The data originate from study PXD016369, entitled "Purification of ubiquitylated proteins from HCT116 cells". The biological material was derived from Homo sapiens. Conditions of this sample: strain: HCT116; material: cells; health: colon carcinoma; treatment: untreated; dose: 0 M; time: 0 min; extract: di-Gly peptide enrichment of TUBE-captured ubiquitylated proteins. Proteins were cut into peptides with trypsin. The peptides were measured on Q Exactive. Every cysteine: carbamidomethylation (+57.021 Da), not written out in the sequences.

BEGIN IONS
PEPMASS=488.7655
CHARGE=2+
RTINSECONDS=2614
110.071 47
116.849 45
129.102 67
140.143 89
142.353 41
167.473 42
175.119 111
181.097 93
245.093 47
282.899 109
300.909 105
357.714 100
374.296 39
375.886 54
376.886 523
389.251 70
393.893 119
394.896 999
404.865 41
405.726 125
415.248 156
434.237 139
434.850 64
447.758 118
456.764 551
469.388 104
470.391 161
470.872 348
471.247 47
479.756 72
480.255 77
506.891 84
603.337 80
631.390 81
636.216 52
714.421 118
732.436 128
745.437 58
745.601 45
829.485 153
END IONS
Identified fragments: 175.119 is y1 +R, 389.251 is y3 +TL, 631.390 is y4 +K[GG], 732.436 is y5 +T, 829.485 is y6 +P, 415.248 is y6 2+, 245.093 is b2 +M[Oxidation]P, 714.421 is y5-H2O, 357.714 is y5-H2O 2+, 181.097 is b2-CH4SO, 456.764 is prec-CH4SO 2+, 479.756 is prec-H2O 2+, 480.255 is prec-NH3 2+
Rank 1: M[Oxidation]PTK[GG]TLR [99%]
PTMs: oxidation on M1 and a diglycine remnant of ubiquitin on K4; Chemical formula: C40H73N13O13S; Calculated mass: 975.5172 Da; Precursor mass error: -0.7 ppm; Intensity explained: 32%; Protein: Small ribosomal subunit protein uS10 (RPS20, P60866); Species: Homo sapiens; Measured neutral mass: 975.516 Da